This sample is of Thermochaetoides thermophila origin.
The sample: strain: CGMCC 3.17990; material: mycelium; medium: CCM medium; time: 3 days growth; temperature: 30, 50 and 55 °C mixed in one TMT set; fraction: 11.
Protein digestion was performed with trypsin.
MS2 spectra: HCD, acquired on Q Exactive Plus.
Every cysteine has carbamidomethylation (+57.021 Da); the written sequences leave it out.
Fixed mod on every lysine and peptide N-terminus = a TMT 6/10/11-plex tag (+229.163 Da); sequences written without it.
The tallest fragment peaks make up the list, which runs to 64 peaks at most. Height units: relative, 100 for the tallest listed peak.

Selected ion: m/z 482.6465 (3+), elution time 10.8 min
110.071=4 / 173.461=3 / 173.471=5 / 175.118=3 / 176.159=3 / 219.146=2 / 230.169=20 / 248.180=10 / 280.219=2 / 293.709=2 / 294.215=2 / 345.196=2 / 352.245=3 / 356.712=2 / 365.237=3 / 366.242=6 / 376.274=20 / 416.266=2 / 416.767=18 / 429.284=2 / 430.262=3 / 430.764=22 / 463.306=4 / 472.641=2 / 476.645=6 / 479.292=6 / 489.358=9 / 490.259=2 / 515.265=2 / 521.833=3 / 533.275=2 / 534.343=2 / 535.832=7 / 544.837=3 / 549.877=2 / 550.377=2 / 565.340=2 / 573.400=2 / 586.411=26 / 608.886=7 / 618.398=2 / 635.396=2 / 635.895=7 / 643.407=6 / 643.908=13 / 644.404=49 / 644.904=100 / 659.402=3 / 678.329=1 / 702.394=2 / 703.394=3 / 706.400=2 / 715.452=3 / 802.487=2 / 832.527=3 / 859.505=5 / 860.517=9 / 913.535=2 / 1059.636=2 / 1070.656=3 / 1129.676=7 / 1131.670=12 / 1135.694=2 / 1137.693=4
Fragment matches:
* 376.274 = y1 +K
* 489.358 = y2 +I
* 586.411 = y3 +P
* 293.709 = y3++
* 715.452 = y4 +E
* 802.487 = y5 +S
* 859.505 = y6 +G
* 294.215 = b1++ +K
* 366.242 = b3++ +GS
* 860.517 = b4 +E
* 430.764 = b4++
* 479.292 = b5++ +P
* 1070.656 = b6 +I
* 535.832 = b6++
* 832.527 = a4
* 476.645 = p-H2O+++
* 230.169 = intact tag
Proposed sequence: KGSEPIK
Estimated probability: 99%
PTMs: only the fixed ones | Precursor mass error: -3.1 ppm | Matched intensity: 32% | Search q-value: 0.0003 | From protein: CHY-type domain-containing protein (CTHT_0069860, G0SHF7) | Location: 105-111 | Order taken from the database: none